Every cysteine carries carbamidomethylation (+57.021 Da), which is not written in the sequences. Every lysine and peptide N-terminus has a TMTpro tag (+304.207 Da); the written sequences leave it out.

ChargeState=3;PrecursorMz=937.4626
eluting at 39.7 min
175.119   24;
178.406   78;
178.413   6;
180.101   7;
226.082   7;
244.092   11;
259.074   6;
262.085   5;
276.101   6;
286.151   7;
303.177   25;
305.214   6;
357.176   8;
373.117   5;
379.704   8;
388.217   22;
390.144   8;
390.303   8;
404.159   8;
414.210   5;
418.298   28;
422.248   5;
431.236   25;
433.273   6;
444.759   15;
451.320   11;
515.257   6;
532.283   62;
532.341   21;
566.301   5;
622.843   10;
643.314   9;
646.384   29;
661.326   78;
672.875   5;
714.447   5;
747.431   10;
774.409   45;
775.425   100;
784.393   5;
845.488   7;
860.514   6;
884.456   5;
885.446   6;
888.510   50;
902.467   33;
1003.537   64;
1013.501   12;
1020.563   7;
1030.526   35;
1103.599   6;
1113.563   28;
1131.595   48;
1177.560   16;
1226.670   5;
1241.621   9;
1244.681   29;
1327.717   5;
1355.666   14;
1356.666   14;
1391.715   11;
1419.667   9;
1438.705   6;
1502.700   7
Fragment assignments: 175.119 -> y1+, 226.082 -> internal NE-H2O, 244.092 -> internal NE, 262.085 -> internal M(+15.99)N, 276.101 -> internal QM(+15.99), 286.151 -> y2-NH3+, 303.177 -> y2+, 305.214 -> cleaved tag, 357.176 -> internal NEI, 390.144 -> internal M(+15.99)NQ, 390.303 -> a1+, 404.159 -> internal QM(+15.99)Q, 414.210 -> y3-NH3+, 418.298 -> b1+, 431.236 -> y3+, 515.257 -> y4-NH3+, 532.283 -> y4+, 532.341 -> b2+, 643.314 -> y5-H2O+, 646.384 -> b3+, 661.326 -> y5+, 747.431 -> a4+, 774.409 -> y6+, 775.425 -> b4+, 860.514 -> a5+, 884.456 -> y7-H2O+, 885.446 -> y7-NH3+, 888.510 -> b5+, 902.467 -> y7+, 1003.537 -> b6+, 1013.501 -> y8-NH3+, 1030.526 -> y8+, 1103.599 -> a7+, 1113.563 -> y9-CH4SO+, 1131.595 -> b7+, 1177.560 -> y9+, 1226.670 -> b8-H2O+, 1241.621 -> y10-CH4SO+, 1244.681 -> b8+, 1327.717 -> b9-CH4SO+, 1355.666 -> y11-CH4SO+, 1356.666 -> y11-CH4SO+ M+1, 1391.715 -> b9+, 1419.667 -> y11+, 1502.700 -> y12-CH4SO+
Possible peptides:
  INNEIDQLM(+15.99)NQM(+15.99)QQIETQQR, firm
PTMs: oxidation on M9 and oxidation on M12; Precursor mass error: +0.0 ppm; Matched intensity: 81%; Bonds covered: 18 of 19; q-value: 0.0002; Protein match: Structural maintenance of chromosomes protein 3 (SMC3, Q9UQE7); Position in protein: 707-726; Taxon: Homo sapiens; Observed mass: 2809.366 Da

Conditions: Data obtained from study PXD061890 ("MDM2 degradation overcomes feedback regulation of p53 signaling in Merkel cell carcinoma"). This one is from Homo sapiens. The peptides come from proteins digested with trypsin. Data were collected with HCD fragmentation on Orbitrap Fusion Lumos.